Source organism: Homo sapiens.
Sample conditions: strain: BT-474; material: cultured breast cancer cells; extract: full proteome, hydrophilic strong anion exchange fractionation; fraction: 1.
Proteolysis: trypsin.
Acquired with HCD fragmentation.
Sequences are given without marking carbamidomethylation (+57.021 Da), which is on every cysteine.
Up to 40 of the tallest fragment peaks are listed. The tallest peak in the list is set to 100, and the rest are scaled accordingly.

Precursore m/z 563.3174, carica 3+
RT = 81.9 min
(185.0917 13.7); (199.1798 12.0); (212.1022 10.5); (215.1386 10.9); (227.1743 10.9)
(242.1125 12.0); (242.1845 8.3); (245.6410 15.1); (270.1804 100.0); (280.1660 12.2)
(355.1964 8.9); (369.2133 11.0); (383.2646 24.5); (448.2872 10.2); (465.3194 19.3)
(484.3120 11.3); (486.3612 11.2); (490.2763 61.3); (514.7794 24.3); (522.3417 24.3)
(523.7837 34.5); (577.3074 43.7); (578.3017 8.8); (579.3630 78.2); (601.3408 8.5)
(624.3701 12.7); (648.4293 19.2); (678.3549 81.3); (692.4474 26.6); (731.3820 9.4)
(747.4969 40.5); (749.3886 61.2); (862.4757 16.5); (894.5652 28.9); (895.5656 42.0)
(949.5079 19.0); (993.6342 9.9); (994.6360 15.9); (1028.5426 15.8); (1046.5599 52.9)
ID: (carb)-LLLTSAPSLATSPAFR
Confidence in the match: 99%
Modified residues: carbamylation on the N-terminus; Cleavages seen: 10 of 15; From protein: Alpha-N-acetylglucosaminidase (NAGLU, P54802)
Fragment annotation: 270.1804 = b2, 678.3549 = y6, 490.2763 = y4, 749.3886 = y7, 1046.5599 = y10, 577.3074 = y5, 523.7837 = y10++, 383.2646 = b3, 514.7794 = y10-H2O++, 949.5079 = y9, 862.4757 = y8, 1028.5426 = y10-H2O, 245.6410 = y4++, 185.0917 = internal PS, 624.3701 = b6-H2O, 199.1798 = internal LL-CO, 484.3120 = b4, 369.2133 = internal APSL, 215.1386 = internal LT, 227.1743 = internal LL, 731.3820 = y7-H2O, 242.1845 = a2